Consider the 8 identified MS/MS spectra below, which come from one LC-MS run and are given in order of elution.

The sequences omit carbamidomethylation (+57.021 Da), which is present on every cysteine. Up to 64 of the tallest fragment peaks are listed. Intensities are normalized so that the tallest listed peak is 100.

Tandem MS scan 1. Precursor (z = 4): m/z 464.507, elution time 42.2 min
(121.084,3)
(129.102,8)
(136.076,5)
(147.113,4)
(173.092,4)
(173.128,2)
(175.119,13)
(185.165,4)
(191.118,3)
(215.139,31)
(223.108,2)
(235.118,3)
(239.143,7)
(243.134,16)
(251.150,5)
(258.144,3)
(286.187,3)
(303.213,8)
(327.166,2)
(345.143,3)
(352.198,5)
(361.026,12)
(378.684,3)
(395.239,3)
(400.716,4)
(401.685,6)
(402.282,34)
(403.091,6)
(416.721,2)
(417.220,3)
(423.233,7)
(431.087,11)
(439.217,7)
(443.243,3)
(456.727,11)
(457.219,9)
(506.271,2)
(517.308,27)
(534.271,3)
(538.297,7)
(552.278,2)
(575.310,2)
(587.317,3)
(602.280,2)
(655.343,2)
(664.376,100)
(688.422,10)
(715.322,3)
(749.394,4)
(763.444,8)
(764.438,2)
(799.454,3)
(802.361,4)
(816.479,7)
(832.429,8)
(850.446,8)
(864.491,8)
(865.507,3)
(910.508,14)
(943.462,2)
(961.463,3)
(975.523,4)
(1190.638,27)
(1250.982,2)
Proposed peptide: LEATLHPTQTVFDVKR [0.99]
Modifications: none | Monoisotopic mass: 1853.9999 Da | Matched intensity: 57% | Bonds covered: 9 of 15 | From protein: Endoplasmic reticulum chaperone BIP (PF3D7_0917900, Q8I2X4)
Peak labels:
(121.084,3) (?)
(129.102,8) (?)
(136.076,5) (?)
(147.113,4) (?)
(173.092,4) (internal-AT)
(173.128,2) (?)
(175.119,13) (y1)
(185.165,4) (?)
(191.118,3) (?)
(215.139,31) (a2)
(223.108,2) (?)
(235.118,3) (internal-HP)
(239.143,7) (?)
(243.134,16) (b2)
(251.150,5) (internal-LH)
(258.144,3) (?)
(286.187,3) (y2-NH3)
(303.213,8) (y2)
(327.166,2) (internal-PTQ)
(345.143,3) (?)
(352.198,5) (internal-TLH)
(361.026,12) (?)
(378.684,3) (?)
(395.239,3) (?)
(400.716,4) (?)
(401.685,6) (?)
(402.282,34) (y3)
(403.091,6) (?)
(416.721,2) (?)
(417.220,3) (?)
(423.233,7) (b8-H2O^2)
(431.087,11) (?)
(439.217,7) (?)
(443.243,3) (y11^3)
(456.727,11) (?)
(457.219,9) (?)
(506.271,2) (?)
(517.308,27) (y4)
(534.271,3) (?)
(538.297,7) (y14^3)
(552.278,2) (?)
(575.310,2) (?)
(587.317,3) (b11-H2O^2)
(602.280,2) (?)
(655.343,2) (?)
(664.376,100) (y5)
(688.422,10) (?)
(715.322,3) (?)
(749.394,4) (?)
(763.444,8) (y6)
(764.438,2) (?)
(799.454,3) (?)
(802.361,4) (?)
(816.479,7) (?)
(832.429,8) (b15-NH3^2)
(850.446,8) (?)
(864.491,8) (y7)
(865.507,3) (?)
(910.508,14) (?)
(943.462,2) (?)
(961.463,3) (?)
(975.523,4) (y8-NH3)
(1190.638,27) (?)
(1250.982,2) (?)

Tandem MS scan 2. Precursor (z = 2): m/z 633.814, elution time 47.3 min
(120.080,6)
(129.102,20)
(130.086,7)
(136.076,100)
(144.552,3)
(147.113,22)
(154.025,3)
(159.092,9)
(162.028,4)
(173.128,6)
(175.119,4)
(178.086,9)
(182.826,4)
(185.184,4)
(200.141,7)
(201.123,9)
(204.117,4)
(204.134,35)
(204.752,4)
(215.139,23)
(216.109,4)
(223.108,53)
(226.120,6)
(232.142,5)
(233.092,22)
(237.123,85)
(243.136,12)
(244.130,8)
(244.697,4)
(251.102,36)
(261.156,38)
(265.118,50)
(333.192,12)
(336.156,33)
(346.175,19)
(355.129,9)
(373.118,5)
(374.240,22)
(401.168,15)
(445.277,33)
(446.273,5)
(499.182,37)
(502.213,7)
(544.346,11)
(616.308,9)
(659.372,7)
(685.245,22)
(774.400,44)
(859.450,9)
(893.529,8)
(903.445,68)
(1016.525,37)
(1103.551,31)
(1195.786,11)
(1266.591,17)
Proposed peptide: YSLEDDVAINK [0.99]
Modifications: none | Monoisotopic mass: 1265.6139 Da | Matched intensity: 60% | Bonds covered: 10 of 10 | From protein: ADP-ribosylation factor, putative (PF3D7_0920500, Q8I2U8)
Peak labels:
(120.080,6) (?)
(129.102,20) (y1-H2O)
(130.086,7) (y1-NH3)
(136.076,100) (Y immonium)
(144.552,3) (?)
(147.113,22) (y1)
(154.025,3) (?)
(159.092,9) (?)
(162.028,4) (?)
(173.128,6) (internal-SL-CO)
(175.119,4) (?)
(178.086,9) (?)
(182.826,4) (?)
(185.184,4) (?)
(200.141,7) (?)
(201.123,9) (internal-SL)
(204.117,4) (?)
(204.134,35) (?)
(204.752,4) (?)
(215.139,23) (internal-LE-CO)
(216.109,4) (?)
(223.108,53) (a2)
(226.120,6) (?)
(232.142,5) (?)
(233.092,22) (b2-H2O)
(237.123,85) (?)
(243.136,12) (internal-LE)
(244.130,8) (y2-NH3)
(244.697,4) (?)
(251.102,36) (b2)
(261.156,38) (y2)
(265.118,50) (?)
(333.192,12) (?)
(336.156,33) (?)
(346.175,19) (b3-H2O)
(355.129,9) (?)
(373.118,5) (?)
(374.240,22) (y3)
(401.168,15) (internal-DDVA)
(445.277,33) (y4)
(446.273,5) (?)
(499.182,37) (?)
(502.213,7) (?)
(544.346,11) (y5)
(616.308,9) (?)
(659.372,7) (y6)
(685.245,22) (?)
(774.400,44) (y7)
(859.450,9) (?)
(893.529,8) (?)
(903.445,68) (y8)
(1016.525,37) (y9)
(1103.551,31) (y10)
(1195.786,11) (?)
(1266.591,17) (?)

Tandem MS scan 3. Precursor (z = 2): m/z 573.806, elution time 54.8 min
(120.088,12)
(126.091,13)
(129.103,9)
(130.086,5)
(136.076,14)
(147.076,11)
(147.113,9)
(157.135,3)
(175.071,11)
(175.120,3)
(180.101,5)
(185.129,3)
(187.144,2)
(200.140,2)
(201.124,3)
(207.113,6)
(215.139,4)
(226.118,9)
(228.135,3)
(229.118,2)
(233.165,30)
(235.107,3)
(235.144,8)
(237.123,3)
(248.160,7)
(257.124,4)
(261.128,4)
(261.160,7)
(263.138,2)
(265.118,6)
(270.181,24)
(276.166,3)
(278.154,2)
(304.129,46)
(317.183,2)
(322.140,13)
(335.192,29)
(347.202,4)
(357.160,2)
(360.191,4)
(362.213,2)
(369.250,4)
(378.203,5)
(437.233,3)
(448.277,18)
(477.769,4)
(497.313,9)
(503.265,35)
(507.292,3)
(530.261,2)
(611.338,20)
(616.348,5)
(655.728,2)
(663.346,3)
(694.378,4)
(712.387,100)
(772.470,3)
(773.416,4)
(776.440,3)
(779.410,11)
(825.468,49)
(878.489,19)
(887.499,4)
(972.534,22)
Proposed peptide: SSFITYISTK [0.99]
Modifications: none | Monoisotopic mass: 1145.5968 Da | Matched intensity: 67% | Bonds covered: 8 of 9 | From protein: Glutamate-rich protein GLURP (PF3D7_1035300, Q8IJ56)
Peak labels:
(120.088,12) (?)
(126.091,13) (?)
(129.103,9) (y1-H2O)
(130.086,5) (y1-NH3)
(136.076,14) (Y immonium)
(147.076,11) (a2)
(147.113,9) (y1)
(157.135,3) (?)
(175.071,11) (b2)
(175.120,3) (?)
(180.101,5) (?)
(185.129,3) (?)
(187.144,2) (internal-IT-CO)
(200.140,2) (?)
(201.124,3) (internal-IS)
(207.113,6) (internal-SF-CO)
(215.139,4) (internal-IT)
(226.118,9) (?)
(228.135,3) (?)
(229.118,2) (?)
(233.165,30) (internal-FI-CO)
(235.107,3) (internal-SF)
(235.144,8) (?)
(237.123,3) (internal-TY-CO)
(248.160,7) (y2)
(257.124,4) (?)
(261.128,4) (?)
(261.160,7) (internal-FI)
(263.138,2) (?)
(265.118,6) (internal-TY)
(270.181,24) (?)
(276.166,3) (?)
(278.154,2) (?)
(304.129,46) (b3-H2O)
(317.183,2) (y3-H2O)
(322.140,13) (b3)
(335.192,29) (y3)
(347.202,4) (?)
(357.160,2) (?)
(360.191,4) (internal-ITY-H2O)
(362.213,2) (?)
(369.250,4) (?)
(378.203,5) (internal-ITY)
(437.233,3) (?)
(448.277,18) (y4)
(477.769,4) (y8-H2O^2)
(497.313,9) (?)
(503.265,35) (?)
(507.292,3) (?)
(530.261,2) (?)
(611.338,20) (y5)
(616.348,5) (?)
(655.728,2) (?)
(663.346,3) (?)
(694.378,4) (y6-H2O)
(712.387,100) (y6)
(772.470,3) (?)
(773.416,4) (?)
(776.440,3) (?)
(779.410,11) (?)
(825.468,49) (y7)
(878.489,19) (?)
(887.499,4) (?)
(972.534,22) (y8)

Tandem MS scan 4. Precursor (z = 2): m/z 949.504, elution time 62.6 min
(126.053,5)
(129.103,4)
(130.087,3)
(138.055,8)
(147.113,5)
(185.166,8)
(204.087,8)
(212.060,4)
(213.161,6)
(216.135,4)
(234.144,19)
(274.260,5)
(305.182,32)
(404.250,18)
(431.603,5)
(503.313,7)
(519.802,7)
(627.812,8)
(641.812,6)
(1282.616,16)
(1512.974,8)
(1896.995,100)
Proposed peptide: VLQDFDHVDNVLVVASK [0.90]
Modifications: none | Monoisotopic mass: 1896.9945 Da | Matched intensity: 45% | Bonds covered: 7 of 16 | From protein: ADP-ribosylation factor, putative (PF3D7_0920500, Q8I2U8)
Peak labels:
(126.053,5) (?)
(129.103,4) (y1-H2O)
(130.087,3) (y1-NH3)
(138.055,8) (?)
(147.113,5) (y1)
(185.166,8) (a2)
(204.087,8) (?)
(212.060,4) (?)
(213.161,6) (b2)
(216.135,4) (y2-H2O)
(234.144,19) (y2)
(274.260,5) (?)
(305.182,32) (y3)
(404.250,18) (y4)
(431.603,5) (?)
(503.313,7) (y5)
(519.802,7) (?)
(627.812,8) (?)
(641.812,6) (b11^2)
(1282.616,16) (b11)
(1512.974,8) (?)
(1896.995,100) (?)

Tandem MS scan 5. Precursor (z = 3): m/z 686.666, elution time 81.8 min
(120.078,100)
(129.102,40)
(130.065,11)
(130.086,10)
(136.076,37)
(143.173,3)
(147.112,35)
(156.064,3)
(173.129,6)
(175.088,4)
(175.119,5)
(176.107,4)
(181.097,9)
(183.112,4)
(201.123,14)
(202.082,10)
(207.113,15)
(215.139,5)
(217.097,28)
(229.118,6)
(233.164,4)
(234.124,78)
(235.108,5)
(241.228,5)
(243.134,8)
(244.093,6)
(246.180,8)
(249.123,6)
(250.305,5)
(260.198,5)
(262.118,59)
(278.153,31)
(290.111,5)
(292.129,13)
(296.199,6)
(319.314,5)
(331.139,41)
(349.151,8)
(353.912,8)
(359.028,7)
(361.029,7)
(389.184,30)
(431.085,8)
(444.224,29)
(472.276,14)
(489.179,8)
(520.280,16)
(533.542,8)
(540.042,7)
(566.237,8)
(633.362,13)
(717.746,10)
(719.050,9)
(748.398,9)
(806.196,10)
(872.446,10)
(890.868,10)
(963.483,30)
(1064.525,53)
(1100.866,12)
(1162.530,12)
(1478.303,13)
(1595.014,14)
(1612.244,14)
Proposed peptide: NFSLISNSMTSNELLEMK [0.90]
Modifications: none | Monoisotopic mass: 2056.9809 Da | Matched intensity: 57% | Bonds covered: 8 of 17 | From protein: Multidrug resistance protein 1 (PF3D7_0523000, Q7K6A5)
Peak labels:
(120.078,100) (?)
(129.102,40) (y1-H2O)
(130.065,11) (?)
(130.086,10) (y1-NH3)
(136.076,37) (?)
(143.173,3) (?)
(147.112,35) (y1)
(156.064,3) (?)
(173.129,6) (internal-SL-CO)
(175.088,4) (?)
(175.119,5) (?)
(176.107,4) (?)
(181.097,9) (?)
(183.112,4) (internal-SL-H2O)
(201.123,14) (internal-SL)
(202.082,10) (internal-SN)
(207.113,15) (internal-FS-CO)
(215.139,5) (internal-EL-CO)
(217.097,28) (internal-FS-H2O)
(229.118,6) (?)
(233.164,4) (?)
(234.124,78) (a2)
(235.108,5) (internal-FS)
(241.228,5) (?)
(243.134,8) (internal-EL)
(244.093,6) (internal-NE)
(246.180,8) (?)
(249.123,6) (?)
(250.305,5) (?)
(260.198,5) (?)
(262.118,59) (b2)
(278.153,31) (y2)
(290.111,5) (?)
(292.129,13) (?)
(296.199,6) (?)
(319.314,5) (?)
(331.139,41) (b3-H2O)
(349.151,8) (b3)
(353.912,8) (?)
(359.028,7) (?)
(361.029,7) (?)
(389.184,30) (y3-H2O)
(431.085,8) (?)
(444.224,29) (b4-H2O)
(472.276,14) (?)
(489.179,8) (?)
(520.280,16) (y4)
(533.542,8) (?)
(540.042,7) (?)
(566.237,8) (?)
(633.362,13) (y5)
(717.746,10) (?)
(719.050,9) (?)
(748.398,9) (?)
(806.196,10) (?)
(872.446,10) (?)
(890.868,10) (?)
(963.483,30) (y8)
(1064.525,53) (y9)
(1100.866,12) (?)
(1162.530,12) (?)
(1478.303,13) (?)
(1595.014,14) (?)
(1612.244,14) (?)

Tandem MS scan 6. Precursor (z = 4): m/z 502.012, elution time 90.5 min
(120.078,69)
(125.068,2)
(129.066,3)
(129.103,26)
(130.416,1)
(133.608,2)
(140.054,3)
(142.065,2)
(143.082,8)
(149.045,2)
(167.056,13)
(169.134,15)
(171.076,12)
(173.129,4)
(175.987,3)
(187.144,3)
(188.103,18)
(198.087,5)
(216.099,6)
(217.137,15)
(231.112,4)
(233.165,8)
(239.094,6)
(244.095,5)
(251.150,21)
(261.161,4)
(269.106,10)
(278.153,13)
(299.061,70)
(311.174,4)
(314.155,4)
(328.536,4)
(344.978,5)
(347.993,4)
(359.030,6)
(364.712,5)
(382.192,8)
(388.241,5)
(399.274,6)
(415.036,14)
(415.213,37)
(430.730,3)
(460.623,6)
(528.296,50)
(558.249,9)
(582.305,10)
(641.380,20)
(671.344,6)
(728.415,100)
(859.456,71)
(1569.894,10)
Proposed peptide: NTIKEGNEFLMSILHMK [0.90]
Modifications: none | Monoisotopic mass: 2004.0173 Da | Matched intensity: 56% | Bonds covered: 7 of 16 | From protein: High molecular weight rhoptry protein 2 (RhopH2, C0H571)
Peak labels:
(120.078,69) (?)
(125.068,2) (?)
(129.066,3) (?)
(129.103,26) (y1-H2O)
(130.416,1) (?)
(133.608,2) (?)
(140.054,3) (?)
(142.065,2) (?)
(143.082,8) (?)
(149.045,2) (?)
(167.056,13) (?)
(169.134,15) (?)
(171.076,12) (?)
(173.129,4) (?)
(175.987,3) (?)
(187.144,3) (?)
(188.103,18) (a2)
(198.087,5) (b2-H2O)
(216.099,6) (b2)
(217.137,15) (?)
(231.112,4) (?)
(233.165,8) (internal-FL-CO)
(239.094,6) (?)
(244.095,5) (internal-NE)
(251.150,21) (internal-LH)
(261.161,4) (internal-FL)
(269.106,10) (internal-HM)
(278.153,13) (y2)
(299.061,70) (?)
(311.174,4) (b3-H2O)
(314.155,4) (?)
(328.536,4) (?)
(344.978,5) (?)
(347.993,4) (?)
(359.030,6) (?)
(364.712,5) (y6^2)
(382.192,8) (internal-LHM)
(388.241,5) (?)
(399.274,6) (?)
(415.036,14) (?)
(415.213,37) (y3)
(430.730,3) (?)
(460.623,6) (?)
(528.296,50) (y4)
(558.249,9) (?)
(582.305,10) (?)
(641.380,20) (y5)
(671.344,6) (?)
(728.415,100) (y6)
(859.456,71) (y7)
(1569.894,10) (?)

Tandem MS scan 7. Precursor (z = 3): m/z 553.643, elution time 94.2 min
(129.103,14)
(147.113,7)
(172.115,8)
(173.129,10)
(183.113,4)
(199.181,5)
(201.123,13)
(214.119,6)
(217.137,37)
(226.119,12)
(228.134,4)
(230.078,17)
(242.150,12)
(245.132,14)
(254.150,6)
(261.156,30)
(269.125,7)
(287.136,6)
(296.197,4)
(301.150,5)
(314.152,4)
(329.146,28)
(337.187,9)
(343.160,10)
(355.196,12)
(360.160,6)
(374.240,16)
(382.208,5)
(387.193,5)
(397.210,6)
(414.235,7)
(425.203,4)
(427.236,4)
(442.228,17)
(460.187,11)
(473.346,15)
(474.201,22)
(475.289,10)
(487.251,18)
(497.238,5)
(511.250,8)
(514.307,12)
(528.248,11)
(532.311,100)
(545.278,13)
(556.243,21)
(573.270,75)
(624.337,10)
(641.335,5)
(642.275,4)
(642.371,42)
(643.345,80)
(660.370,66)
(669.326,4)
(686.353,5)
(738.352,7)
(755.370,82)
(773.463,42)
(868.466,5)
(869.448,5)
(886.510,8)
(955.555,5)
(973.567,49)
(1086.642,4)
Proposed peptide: MIDNVISLIQGTLNK [0.99]
Modifications: none | Monoisotopic mass: 1657.9073 Da | Matched intensity: 74% | Bonds covered: 11 of 14 | From protein: V-type proton ATPase subunit (PF3D7_1464700, Q8IKJ0)
Peak labels:
(129.103,14) (y1-H2O)
(147.113,7) (y1)
(172.115,8) (?)
(173.129,10) (internal-IS-CO)
(183.113,4) (internal-IS-H2O)
(199.181,5) (?)
(201.123,13) (internal-IS)
(214.119,6) (internal-NV)
(217.137,37) (a2)
(226.119,12) (?)
(228.134,4) (internal-LN)
(230.078,17) (internal-DN)
(242.150,12) (internal-IQ)
(245.132,14) (b2)
(254.150,6) (?)
(261.156,30) (y2)
(269.125,7) (internal-QGT-H2O)
(287.136,6) (internal-QGT)
(296.197,4) (?)
(301.150,5) (?)
(314.152,4) (?)
(329.146,28) (internal-DNV)
(337.187,9) (?)
(343.160,10) (internal-IDN)
(355.196,12) (?)
(360.160,6) (b3)
(374.240,16) (y3)
(382.208,5) (?)
(387.193,5) (?)
(397.210,6) (?)
(414.235,7) (internal-NVIS)
(425.203,4) (?)
(427.236,4) (?)
(442.228,17) (internal-IDNV)
(460.187,11) (?)
(473.346,15) (?)
(474.201,22) (b4)
(475.289,10) (y4)
(487.251,18) (?)
(497.238,5) (?)
(511.250,8) (?)
(514.307,12) (?)
(528.248,11) (?)
(532.311,100) (y5)
(545.278,13) (a5)
(556.243,21) (b5-NH3)
(573.270,75) (b5)
(624.337,10) (?)
(641.335,5) (?)
(642.275,4) (?)
(642.371,42) (?)
(643.345,80) (y6-NH3)
(660.370,66) (y6)
(669.326,4) (b6-NH3)
(686.353,5) (b6)
(738.352,7) (?)
(755.370,82) (b7-H2O)
(773.463,42) (?)
(868.466,5) (b8-H2O)
(869.448,5) (b8-NH3)
(886.510,8) (?)
(955.555,5) (y9-H2O)
(973.567,49) (y9)
(1086.642,4) (y10)

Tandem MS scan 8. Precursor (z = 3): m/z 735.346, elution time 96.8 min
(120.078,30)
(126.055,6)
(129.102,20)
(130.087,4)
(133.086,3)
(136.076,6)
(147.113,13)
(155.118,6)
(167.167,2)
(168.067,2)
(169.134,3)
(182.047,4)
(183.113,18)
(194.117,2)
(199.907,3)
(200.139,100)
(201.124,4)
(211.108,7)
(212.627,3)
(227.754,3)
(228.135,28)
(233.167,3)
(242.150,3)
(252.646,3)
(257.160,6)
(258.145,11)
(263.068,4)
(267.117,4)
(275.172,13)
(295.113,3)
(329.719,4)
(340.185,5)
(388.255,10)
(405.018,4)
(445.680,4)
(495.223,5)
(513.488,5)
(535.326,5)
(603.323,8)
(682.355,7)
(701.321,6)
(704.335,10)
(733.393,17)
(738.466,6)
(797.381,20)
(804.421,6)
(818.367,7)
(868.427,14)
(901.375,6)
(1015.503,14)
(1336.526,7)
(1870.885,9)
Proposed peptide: NLSDMKEIEEFADM(+15.99)FIQK [0.99]
Modifications: oxidation on M14 | Monoisotopic mass: 2203.0177 Da | Matched intensity: 70% | Bonds covered: 10 of 17 | From protein: Translocation protein SEC62 (PF3D7_1438100, Q8IL86)
Peak labels:
(120.078,30) (?)
(126.055,6) (?)
(129.102,20) (y1-H2O)
(130.087,4) (y1-NH3)
(133.086,3) (?)
(136.076,6) (?)
(147.113,13) (y1)
(155.118,6) (?)
(167.167,2) (?)
(168.067,2) (?)
(169.134,3) (?)
(182.047,4) (?)
(183.113,18) (internal-LS-H2O)
(194.117,2) (?)
(199.907,3) (?)
(200.139,100) (a2)
(201.124,4) (internal-LS)
(211.108,7) (b2-NH3)
(212.627,3) (?)
(227.754,3) (?)
(228.135,28) (b2)
(233.167,3) (?)
(242.150,3) (internal-IQ)
(252.646,3) (?)
(257.160,6) (y2-H2O)
(258.145,11) (y2-NH3)
(263.068,4) (internal-DM(+15.99))
(267.117,4) (internal-M(+15.99)F-CO)
(275.172,13) (y2)
(295.113,3) (internal-M(+15.99)F)
(329.719,4) (?)
(340.185,5) (?)
(388.255,10) (y3)
(405.018,4) (?)
(445.680,4) (?)
(495.223,5) (?)
(513.488,5) (?)
(535.326,5) (y4)
(603.323,8) (?)
(682.355,7) (y5)
(701.321,6) (?)
(704.335,10) (b12^2)
(733.393,17) (y6-CH4SO)
(738.466,6) (?)
(797.381,20) (y6)
(804.421,6) (y7-CH4SO)
(818.367,7) (b7)
(868.427,14) (y7)
(901.375,6) (?)
(1015.503,14) (y8)
(1336.526,7) (?)
(1870.885,9) (?)

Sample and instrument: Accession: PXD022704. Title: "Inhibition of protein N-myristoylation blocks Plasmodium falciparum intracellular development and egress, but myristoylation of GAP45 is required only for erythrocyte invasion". The sample comes from Plasmodium falciparum 3D7. The study tests how inhibiting N-myristoyltransferase with IMP-1002 during schizogony affects protein myristoylation in synchronized blood-stage Plasmodium falciparum. Parasites were metabolically labelled with the myristic acid analogue YnMyr for 11 hours (34 to 45 hours post-invasion) in the presence of IMP-1002 or DMSO. Labelled proteins were click-tagged, enriched on neutravidin and quantified label-free, with 3 biological replicates each injected 3 times. Protease used: trypsin. Recorded on Q Exactive.